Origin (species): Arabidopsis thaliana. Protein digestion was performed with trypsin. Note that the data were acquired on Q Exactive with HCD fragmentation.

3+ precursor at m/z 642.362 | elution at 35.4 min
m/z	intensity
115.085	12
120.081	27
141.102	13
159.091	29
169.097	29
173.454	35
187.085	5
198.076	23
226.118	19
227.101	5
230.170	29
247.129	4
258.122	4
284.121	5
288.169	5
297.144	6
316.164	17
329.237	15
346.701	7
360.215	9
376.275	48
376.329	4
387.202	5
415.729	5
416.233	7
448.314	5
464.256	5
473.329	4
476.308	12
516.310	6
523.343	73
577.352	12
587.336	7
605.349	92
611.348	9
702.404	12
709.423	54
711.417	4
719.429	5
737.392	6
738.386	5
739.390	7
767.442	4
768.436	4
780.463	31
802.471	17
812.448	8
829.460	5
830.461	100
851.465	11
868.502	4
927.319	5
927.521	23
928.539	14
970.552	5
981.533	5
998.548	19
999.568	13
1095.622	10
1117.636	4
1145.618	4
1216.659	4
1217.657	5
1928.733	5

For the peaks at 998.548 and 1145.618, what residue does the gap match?
The two peaks differ by 147.070; this matches phenylalanine (F), residue mass 147.068.

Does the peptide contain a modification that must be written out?
Yes, report a TMT 6/10/11-plex tag on the N-terminus and a TMT 6/10/11-plex tag on K12.

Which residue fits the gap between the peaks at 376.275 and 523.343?
Between the peaks lies a gap of 147.068, matching phenylalanine (F), for which the residue mass is 147.068.

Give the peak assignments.
376.28	y1
523.34	y2
709.42	y3
780.46	y4
1095.62	y7
329.24	b1
476.31	b2
605.35	b3
702.40	b4
830.46	b5
927.52	b6
998.55	b7
1145.62	b8
1216.66	b9
346.70	y3-NH3++
587.34	b3-H2O
812.45	b5-H2O
981.53	b7-NH3
448.31	a2
577.35	a3
802.47	a5
970.55	a7
141.10	int. PA-CO
169.10	int. PA
226.12	int. PQ
227.10	int. EP
258.12	int. AW
316.16	int. PAF
387.20	int. PAFA
120.08	immonium F
159.09	immonium W
230.17	intact tag
1217.66	b9 13C

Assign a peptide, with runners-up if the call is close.
1. [TMT6plex]-VFEPQPAFAWFK[TMT6plex]	firm, 99%

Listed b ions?
b1, b2, b3, b4, b5, b6, b7, b8 and b9.

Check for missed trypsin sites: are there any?
None were missed.

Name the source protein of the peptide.
Tryptophan aminotransferase-related protein 2 (TAR2, Q94A02), residues 370 to 381; number of other genes with the same peptide: 4.

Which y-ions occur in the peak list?
y1, y2, y3, y4 and y7.